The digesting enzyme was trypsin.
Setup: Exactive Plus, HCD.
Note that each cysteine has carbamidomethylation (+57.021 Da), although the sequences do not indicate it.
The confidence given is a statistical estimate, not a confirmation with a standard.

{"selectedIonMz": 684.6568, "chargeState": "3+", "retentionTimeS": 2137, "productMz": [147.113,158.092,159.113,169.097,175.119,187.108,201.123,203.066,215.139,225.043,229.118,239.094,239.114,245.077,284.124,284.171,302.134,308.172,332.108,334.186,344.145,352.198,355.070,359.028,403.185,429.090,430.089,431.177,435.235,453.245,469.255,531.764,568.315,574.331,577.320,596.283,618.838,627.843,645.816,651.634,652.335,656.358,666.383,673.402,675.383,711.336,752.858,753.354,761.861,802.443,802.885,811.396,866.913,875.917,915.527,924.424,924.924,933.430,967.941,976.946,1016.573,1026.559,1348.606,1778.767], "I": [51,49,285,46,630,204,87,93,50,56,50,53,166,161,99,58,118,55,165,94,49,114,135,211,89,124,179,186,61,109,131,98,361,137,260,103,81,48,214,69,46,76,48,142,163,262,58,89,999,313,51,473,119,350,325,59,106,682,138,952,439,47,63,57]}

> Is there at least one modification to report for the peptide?
Nope.

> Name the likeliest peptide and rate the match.
VSDEVTMVEKEEETRDR
Probability: 99%
Alternative assignments: none

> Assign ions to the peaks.
761.86 -> y12 2+, 976.95 -> y16 2+, 933.43 -> y15 2+, 175.12 -> y1, 811.40 -> y13 2+, 875.92 -> y14 2+, 159.11 -> a2, 711.34 -> y11 2+, 645.82 -> y10 2+, 187.11 -> b2, 431.18 -> b4, 332.11 -> internal SDE, 245.08 -> internal DE, 967.94 -> y16-H2O 2+, 866.91 -> y14-H2O 2+, 302.13 -> b3, 924.92 -> y15-NH3 2+, 596.28 -> y9 2+, 284.12 -> b3-H2O, 531.76 -> y8 2+, 203.07 -> internal SD, 403.19 -> a4, 753.35 -> y12-NH3 2+, 201.12 -> internal VT, 651.63 -> y16 3+, 924.42 -> y15-H2O 2+, 752.86 -> y12-H2O 2+, 802.89 -> y13-NH3 2+, 229.12 -> internal EV, 158.09 -> y1-NH3, 344.15 -> internal DEV, 169.10 -> b2-H2O